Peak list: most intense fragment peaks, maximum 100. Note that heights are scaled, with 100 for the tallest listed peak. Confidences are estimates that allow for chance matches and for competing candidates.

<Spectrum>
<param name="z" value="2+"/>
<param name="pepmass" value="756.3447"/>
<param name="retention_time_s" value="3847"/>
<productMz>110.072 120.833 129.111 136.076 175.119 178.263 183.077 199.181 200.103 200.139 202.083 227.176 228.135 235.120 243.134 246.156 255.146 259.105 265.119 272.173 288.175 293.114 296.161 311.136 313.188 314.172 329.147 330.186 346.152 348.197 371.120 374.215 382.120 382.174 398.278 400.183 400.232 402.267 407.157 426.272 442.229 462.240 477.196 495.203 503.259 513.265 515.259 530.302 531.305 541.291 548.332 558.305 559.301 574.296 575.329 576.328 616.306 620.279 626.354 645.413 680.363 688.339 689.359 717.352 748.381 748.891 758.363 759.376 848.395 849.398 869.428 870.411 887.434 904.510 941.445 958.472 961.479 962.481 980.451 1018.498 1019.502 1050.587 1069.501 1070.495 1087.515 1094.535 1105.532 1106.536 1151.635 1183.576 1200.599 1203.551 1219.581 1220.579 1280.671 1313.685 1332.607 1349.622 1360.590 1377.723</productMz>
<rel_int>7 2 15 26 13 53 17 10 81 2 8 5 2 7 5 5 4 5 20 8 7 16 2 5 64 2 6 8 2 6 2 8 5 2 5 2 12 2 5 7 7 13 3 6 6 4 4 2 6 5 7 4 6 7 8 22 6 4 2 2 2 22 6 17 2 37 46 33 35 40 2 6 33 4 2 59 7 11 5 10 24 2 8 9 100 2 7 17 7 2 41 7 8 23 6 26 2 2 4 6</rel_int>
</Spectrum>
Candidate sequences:
1) YENSGIMTTDQPR [99%]
Modifications: none
Formula: C62H98N18O24S
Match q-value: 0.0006
Source protein: Flagellar basal-body rod protein FlgF (flgF, Q2KCG5)
Measured neutral mass: 1510.675 Da
Stretches of unproven order: Y1-E2
Fragment ions: 175.119 is y1, 272.173 is y2, 400.232 is y3, 515.259 is y4, 616.306 is y5, 717.352 is y6, 848.395 is y7, 961.479 is y8, 1018.498 is y9, 1105.532 is y10, 1219.581 is y11, 293.114 is b2, 407.157 is b3, 255.146 is y2-NH3, 1087.515 is y10-H2O, 265.119 is a2, 259.105 is NSG internal, 136.076 is immonium Y
Further peaks fit a co-eluting peptide: AQLIEAQANAEQAR (2+), giving 200.103 is b2, 246.156 is y2, 313.188 is b3, 374.215 is y3, 426.272 is b4, 503.259 is y4, 574.296 is y5, 626.354 is b6, 688.339 is y6, 759.376 is y7, 887.434 is y8, 958.472 is y9, 1200.599 is y11, 1313.685 is y12

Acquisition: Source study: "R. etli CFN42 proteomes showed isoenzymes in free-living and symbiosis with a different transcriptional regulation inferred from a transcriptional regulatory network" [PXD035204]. Sample: Rhizobium etli CFN 42. Sample conditions: strain: CFN42; material: free-living cells; setting: free-living culture; time: 6 h growth; medium: minimal medium with ammonium chloride and succinate. The digesting enzyme was trypsin. Precursors were fragmented using HCD; instrument: LTQ.